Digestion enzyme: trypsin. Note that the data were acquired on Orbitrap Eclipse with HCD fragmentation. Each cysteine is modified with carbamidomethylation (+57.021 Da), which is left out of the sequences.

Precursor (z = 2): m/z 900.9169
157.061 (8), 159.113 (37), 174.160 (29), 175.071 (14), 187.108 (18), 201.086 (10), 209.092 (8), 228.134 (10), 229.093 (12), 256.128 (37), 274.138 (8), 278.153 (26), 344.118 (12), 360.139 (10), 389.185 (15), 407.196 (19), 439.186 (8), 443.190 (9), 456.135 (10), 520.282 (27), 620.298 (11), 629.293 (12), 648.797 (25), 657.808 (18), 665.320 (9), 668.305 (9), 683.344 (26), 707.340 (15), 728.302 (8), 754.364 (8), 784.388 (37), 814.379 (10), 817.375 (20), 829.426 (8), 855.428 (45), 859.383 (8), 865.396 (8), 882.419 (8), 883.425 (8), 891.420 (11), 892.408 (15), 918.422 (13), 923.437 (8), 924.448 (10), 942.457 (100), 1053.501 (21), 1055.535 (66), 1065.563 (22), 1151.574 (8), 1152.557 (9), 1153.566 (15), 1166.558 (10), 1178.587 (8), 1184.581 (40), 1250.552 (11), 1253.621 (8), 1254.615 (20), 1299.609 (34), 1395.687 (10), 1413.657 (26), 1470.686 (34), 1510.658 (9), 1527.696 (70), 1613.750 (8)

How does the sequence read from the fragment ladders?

The precursor ion (m/z 900.9169, charge 2+) has a neutral mass of 1799.819 Da.

Stepping through the y ions from the C-terminus, beginning from water plus a proton (19.018):
y2 278.153: +259.135 = perhaps K + M (order unknown)
y3 407.196: +129.043 = E
y4 520.282: +113.086 = L/I
y5 683.344: +163.062 = Y
y6 784.388: +101.044 = T
y7 855.428: +71.040 = A
y8 942.457: +87.029 = S
y9 1055.535: +113.078 = L/I
y10 1184.581: +129.046 = E
y11 1299.609: +115.028 = D
y12 1413.657: +114.048 = N
y13 1470.686: +57.029 = G
y14 1527.696: +57.010 = G
Remaining mass between the last y ion and MH+: 273.13 = perhaps C(+57.02) + L/I, or S + W (order unknown)

The b ions, taken from the N-terminus, build up from a proton (1.007):
b2 175.071: +174.064 = maybe S + S
b3 274.138: +99.067 = V
b 859.383: +585.245 = a gap of unknown composition

Result: <gap 174.064>VGGNDELSATYLE<gap 259.135>, incomplete where a mass is shown. I and L are not distinguished.

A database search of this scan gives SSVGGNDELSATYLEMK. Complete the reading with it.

- SS: calculated 174.064, observed 174.064
- MK: calculated 259.135, observed 259.135
Its calculated mass is 1799.825 Da, and the precursor gives 1799.819.

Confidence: 99%
Ion assignments: y8 = 942.457, y14 = 1527.696, y9 = 1055.535, y7 = 855.428, y10 = 1184.581, y6 = 784.388, internal-SV-CO = 159.113, b3-H2O = 256.128, y11 = 1299.609, y13 = 1470.686, y4 = 520.282, y2 = 278.153, y5 = 683.344, y12 = 1413.657, y3 = 407.196, internal-SV = 187.108, y3-H2O = 389.185, y12(2+) = 707.340, p-NH3(2+) = 892.408, b2 = 175.071, internal-GGN = 229.093, internal-GGND = 344.118, y10-H2O = 1166.558, y8-H2O = 924.448, y5-H2O = 665.320, y14-NH3 = 1510.658, b2-H2O = 157.061, b3 = 274.138, b9 = 859.383